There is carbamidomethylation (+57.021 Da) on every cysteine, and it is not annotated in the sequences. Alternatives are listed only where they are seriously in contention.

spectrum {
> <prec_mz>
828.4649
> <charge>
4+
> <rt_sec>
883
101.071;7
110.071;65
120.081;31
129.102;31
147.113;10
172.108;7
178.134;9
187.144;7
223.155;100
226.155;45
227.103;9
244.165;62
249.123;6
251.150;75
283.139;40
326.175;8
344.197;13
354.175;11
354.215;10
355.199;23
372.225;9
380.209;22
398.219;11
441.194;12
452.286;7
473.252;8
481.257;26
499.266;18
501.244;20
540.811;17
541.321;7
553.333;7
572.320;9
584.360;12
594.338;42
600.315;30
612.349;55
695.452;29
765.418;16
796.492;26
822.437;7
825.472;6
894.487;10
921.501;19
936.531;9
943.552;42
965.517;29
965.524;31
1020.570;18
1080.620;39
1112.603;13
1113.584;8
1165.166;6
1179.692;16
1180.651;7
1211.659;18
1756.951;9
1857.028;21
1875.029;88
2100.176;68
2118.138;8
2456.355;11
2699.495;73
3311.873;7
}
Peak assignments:
  147.11 y1 +K
  244.17 y2 +P
  372.23 y3 +Q
  695.45 y6 +PLI
  796.49 y7 +T
  943.55 y8 +F
  1080.62 y9 +H
  540.81 y9^2
  1179.69 y10 +V
  1875.03 y17
  2100.18 y19 +PK
  2699.50 y25
  251.15 b2 +HI
  398.22 b3 +F
  499.27 b4 +T
  612.35 b5 +I
  355.20 b6^2 +P
  894.49 b8 +GQ
  965.52 b9 +A
  1112.60 b10 +F
  1211.66 b11 +V
  129.10 y1-H2O
  226.16 y2-H2O
  354.22 y3-H2O
  1857.03 y17-H2O
  1165.17 y21-NH3^2
  380.21 b3-H2O
  481.26 b4-H2O
  594.34 b5-H2O
  223.16 a2
  227.10 int. PE
  249.12 int. FT
  283.14 int. PGQ
  344.20 int. FVP
  354.18 int. PGQA
  441.19 int. PEVD
  452.29 int. PLIQ
  501.24 int. PGQAF
  600.32 int. PGQAFV
  101.07 Imm-Q
  110.07 Imm-H
  120.08 Imm-F
Assignment: HIFTIPGQAFVPKPEVDVGVVHFTPLIQPK (almost certain, 99%)
Formula: C159H244N38O39 | Share of listed intensity explained: 85% | Cleavages seen: 18 of 29 | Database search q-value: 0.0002 | Measured neutral mass: 3309.830 Da

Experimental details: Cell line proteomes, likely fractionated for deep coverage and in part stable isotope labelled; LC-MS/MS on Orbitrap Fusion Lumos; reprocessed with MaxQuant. Protein cleavage by trypsin. Recorded on Orbitrap Fusion Lumos.